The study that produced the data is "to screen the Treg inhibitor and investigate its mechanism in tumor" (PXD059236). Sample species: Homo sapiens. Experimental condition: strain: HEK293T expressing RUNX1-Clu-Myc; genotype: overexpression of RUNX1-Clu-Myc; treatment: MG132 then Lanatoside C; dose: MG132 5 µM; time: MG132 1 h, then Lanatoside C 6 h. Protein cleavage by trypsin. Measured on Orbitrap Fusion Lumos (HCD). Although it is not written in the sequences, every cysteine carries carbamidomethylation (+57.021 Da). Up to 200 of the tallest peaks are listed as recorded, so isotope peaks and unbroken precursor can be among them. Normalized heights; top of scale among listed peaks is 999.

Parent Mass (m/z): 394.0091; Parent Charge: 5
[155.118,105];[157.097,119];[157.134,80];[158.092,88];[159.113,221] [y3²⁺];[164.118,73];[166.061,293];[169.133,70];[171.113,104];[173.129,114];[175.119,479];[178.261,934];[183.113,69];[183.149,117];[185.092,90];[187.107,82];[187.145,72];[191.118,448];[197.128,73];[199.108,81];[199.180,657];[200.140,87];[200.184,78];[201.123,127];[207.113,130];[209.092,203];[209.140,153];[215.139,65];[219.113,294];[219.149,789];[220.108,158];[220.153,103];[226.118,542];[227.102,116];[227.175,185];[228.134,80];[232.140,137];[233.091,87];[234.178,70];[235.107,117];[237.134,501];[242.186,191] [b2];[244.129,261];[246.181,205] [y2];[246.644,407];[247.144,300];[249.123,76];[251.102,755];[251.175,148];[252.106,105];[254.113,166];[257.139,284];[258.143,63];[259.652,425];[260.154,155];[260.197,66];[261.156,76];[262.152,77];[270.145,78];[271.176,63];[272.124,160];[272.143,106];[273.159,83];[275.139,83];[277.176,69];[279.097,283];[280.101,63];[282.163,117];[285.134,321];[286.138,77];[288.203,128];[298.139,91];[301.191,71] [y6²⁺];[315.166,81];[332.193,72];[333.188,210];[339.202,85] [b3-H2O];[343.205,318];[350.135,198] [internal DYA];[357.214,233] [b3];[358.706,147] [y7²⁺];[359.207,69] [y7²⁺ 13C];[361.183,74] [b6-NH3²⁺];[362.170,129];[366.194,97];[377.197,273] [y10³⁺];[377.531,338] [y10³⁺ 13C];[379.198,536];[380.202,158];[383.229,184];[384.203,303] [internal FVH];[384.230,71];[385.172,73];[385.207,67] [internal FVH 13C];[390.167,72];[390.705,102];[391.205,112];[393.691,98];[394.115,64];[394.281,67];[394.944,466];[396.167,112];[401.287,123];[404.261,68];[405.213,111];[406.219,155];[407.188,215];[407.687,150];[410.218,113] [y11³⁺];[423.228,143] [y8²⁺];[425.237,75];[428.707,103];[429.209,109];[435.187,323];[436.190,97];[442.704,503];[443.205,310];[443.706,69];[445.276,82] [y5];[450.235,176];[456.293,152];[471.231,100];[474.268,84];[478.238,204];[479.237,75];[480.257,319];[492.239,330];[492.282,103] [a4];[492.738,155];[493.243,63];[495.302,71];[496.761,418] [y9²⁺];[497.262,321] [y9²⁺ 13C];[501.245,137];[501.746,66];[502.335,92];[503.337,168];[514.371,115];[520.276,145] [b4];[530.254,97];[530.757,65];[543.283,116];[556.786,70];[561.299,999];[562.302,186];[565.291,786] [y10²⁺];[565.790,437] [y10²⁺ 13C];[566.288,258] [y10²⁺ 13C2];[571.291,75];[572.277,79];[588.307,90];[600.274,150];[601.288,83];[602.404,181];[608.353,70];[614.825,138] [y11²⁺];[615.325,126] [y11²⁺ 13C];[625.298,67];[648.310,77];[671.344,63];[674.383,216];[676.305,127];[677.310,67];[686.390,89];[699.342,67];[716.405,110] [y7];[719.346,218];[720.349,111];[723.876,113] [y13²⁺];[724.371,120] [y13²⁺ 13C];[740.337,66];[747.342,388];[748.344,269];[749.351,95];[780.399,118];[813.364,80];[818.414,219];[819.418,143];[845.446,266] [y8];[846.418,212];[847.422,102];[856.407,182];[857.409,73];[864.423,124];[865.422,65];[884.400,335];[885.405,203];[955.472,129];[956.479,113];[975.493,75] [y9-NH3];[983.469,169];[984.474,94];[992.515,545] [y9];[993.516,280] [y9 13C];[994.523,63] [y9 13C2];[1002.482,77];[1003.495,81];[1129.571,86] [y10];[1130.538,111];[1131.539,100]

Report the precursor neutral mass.
1965.009 Da, obtained as 5 × (m/z − 1.00728).

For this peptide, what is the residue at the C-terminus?
Lysine, i.e. K.

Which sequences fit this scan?
LKDYAFVHFEDRGAAVK
Reliability: 0.99

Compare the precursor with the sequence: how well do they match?
The expected m/z is 394.0094, making the error -0.9 ppm.